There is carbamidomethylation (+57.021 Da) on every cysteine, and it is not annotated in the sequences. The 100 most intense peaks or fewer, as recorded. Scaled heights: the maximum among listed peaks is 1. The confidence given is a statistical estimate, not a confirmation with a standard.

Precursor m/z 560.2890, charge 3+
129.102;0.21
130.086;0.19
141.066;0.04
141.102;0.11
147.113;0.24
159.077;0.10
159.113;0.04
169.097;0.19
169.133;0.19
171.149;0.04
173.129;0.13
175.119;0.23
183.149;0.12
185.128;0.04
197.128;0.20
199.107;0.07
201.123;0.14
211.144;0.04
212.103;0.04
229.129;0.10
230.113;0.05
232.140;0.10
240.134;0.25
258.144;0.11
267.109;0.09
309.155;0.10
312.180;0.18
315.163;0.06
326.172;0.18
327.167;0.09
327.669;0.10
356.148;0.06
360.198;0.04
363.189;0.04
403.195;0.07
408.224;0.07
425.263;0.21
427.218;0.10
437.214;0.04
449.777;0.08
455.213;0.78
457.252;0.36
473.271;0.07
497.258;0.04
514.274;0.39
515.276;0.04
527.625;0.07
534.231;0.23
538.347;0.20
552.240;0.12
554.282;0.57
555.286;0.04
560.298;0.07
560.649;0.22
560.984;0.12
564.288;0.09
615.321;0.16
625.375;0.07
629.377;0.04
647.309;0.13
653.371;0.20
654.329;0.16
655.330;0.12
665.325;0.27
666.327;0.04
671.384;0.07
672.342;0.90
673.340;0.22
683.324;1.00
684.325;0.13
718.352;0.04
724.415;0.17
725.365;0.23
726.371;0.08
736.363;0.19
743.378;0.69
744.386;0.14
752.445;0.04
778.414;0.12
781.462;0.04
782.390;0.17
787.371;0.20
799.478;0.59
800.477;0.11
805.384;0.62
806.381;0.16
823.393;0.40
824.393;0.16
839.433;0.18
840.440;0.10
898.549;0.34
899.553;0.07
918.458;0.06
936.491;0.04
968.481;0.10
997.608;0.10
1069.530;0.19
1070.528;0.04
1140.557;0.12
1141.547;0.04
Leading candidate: EHGLDLASIAGTGPQGR (very strong, 99%)
Chemical formula: C70H115N23O25; Theoretical neutral mass: 1677.8434 Da; Precursor mass error: +1.0 ppm; Share of listed intensity explained: 48%; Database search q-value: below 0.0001; Source protein: Dihydrolipoamide acetyltransferase component of pyruvate dehydrogenase complex (MXAN_4217, Q1D4N1); Protein positions: 128-144
Fragment annotation:
141.066 → int(AS-H2O)
159.077 → int(AS)
173.129 → int(SI-CO)
175.119 → y1
185.128 → int(LA)
201.123 → int(SI)
212.103 → int(AGT-H2O)
229.129 → y4^2
230.113 → int(AGT)
232.140 → y2
267.109 → b2
327.669 → y7-H2O^2
360.198 → y3
363.189 → y8-H2O^2
403.195 → b8-H2O^2
437.214 → b4
457.252 → y4
514.274 → y5
515.276 → y5 M+1
534.231 → b5-H2O
552.240 → b5
554.282 → prec-H2O^3
615.321 → y6
647.309 → b6-H2O
654.329 → y7-H2O
655.330 → y7-H2O M+1
665.325 → b6
666.327 → b6 M+1
672.342 → y7
673.340 → y7 M+1
718.352 → b7-H2O
725.365 → y8-H2O
726.371 → y8-H2O M+1
736.363 → b7
743.378 → y8
744.386 → y8 M+1
805.384 → b8-H2O
806.381 → b8-H2O M+1
823.393 → b8
824.393 → b8 M+1
839.433 → y9-NH3
840.440 → y9-NH3 M+1
918.458 → b9-H2O

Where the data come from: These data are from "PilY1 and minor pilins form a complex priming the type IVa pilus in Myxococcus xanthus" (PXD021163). Sample from Myxococcus xanthus DK 1622. Sample details: strain: DK1622 derivative. The proteins underwent trypsin digestion. Analysis was carried out on Q Exactive.